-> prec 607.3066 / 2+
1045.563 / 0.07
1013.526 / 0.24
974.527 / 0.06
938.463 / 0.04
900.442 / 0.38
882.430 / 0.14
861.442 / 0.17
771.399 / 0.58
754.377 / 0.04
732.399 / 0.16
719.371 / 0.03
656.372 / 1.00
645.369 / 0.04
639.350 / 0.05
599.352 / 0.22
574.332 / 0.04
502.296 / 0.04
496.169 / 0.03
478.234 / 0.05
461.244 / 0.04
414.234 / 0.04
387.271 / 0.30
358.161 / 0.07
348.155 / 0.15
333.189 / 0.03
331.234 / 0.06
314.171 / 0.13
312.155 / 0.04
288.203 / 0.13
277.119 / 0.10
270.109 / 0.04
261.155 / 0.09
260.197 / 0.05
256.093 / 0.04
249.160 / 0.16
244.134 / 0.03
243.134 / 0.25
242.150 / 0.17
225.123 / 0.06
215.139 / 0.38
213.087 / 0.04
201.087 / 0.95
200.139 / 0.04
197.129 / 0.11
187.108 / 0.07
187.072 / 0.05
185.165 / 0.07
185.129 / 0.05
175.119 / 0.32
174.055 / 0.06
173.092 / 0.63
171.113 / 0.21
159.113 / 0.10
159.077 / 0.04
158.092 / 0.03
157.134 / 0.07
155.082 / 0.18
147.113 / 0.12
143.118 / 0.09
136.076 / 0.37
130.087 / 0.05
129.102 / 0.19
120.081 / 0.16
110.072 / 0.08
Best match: AELEDGPDVLR
Confidence: 99%
Calculated mass: 1212.5986 Da | Share of listed intensity explained: 63% | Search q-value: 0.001 | Observed mass: 1212.599 Da | Order not shown by the fragments: A1-E2
Marked peaks: 175.119 is y1, 288.203 is y2, 387.271 is y3, 502.296 is y4, 599.352 is y5, 656.372 is y6, 771.399 is y7, 900.442 is y8, 1013.526 is y9, 201.087 is b2, 314.171 is b3, 158.092 is y1-17, 639.350 is y6-17, 754.377 is y7-17, 882.430 is y8-18, 173.092 is a2, 155.082 is GP internal, 213.087 is PD internal, 215.139 is EL-28 internal, 225.123 is EL-18 internal, 243.134 is EL internal, 270.109 is DGP internal, 312.155 is PDV internal, 358.161 is LED internal

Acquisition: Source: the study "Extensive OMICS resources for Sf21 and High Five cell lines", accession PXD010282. Organisms in this study: Spodoptera frugiperda and Trichoplusia ni. Sample conditions: strain: Sf21; material: cells; extract: tryptic peptides, high pH reversed-phase prefractionated; method: MaxQuant Andromeda peak list, HCD FTMS. Digestion: trypsin. Charge deconvolution was applied to those fragments whose charge was readable.